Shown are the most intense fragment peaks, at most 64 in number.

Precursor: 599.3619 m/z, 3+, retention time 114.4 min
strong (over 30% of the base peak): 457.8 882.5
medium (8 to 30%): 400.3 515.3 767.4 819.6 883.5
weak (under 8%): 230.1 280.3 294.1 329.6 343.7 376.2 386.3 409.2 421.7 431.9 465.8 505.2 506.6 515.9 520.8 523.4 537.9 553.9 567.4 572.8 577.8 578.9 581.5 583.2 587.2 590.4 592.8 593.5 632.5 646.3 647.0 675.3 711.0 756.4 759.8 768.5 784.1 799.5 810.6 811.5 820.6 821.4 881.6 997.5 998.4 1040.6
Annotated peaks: 376.2 y1, 505.2 y2, 767.4 y4, 882.5 y5, 997.5 y6, 343.7 b2++, 400.3 b3++, 457.8 b4++, 515.3 b5++, 646.3 b7++, 711.0 b8++, 593.5 parent-H2O+++, 768.5 y4 isotope, 883.5 y5 isotope, 998.4 y6 isotope
Sequence: (+229.16)-K(+229.16)VIN(+0.98)DYVEK(+229.16) [98%]
Modifications: a TMT 6/10/11-plex tag on the N-terminus, a TMT 6/10/11-plex tag on K1, deamidation on N4 and a TMT 6/10/11-plex tag on K9 | Elemental formula: C74[13C]12H141N14[15N]3O23 | Error: -3.4 ppm | Intensity explained: 69% | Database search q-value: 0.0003

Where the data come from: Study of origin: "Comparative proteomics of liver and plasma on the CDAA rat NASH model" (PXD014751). Sample from Rattus norvegicus. Recorded for this sample: strain: Han Wistar (RjHan:WI); time: 12 weeks on diet; diet: CDAA and CSAA animals mixed in one TMT plex. The proteins were cleaved with trypsin. Instrument: Orbitrap Fusion Lumos (fragmentation by CID). Fragment masses are of low resolution, good to about 0.5 m/z.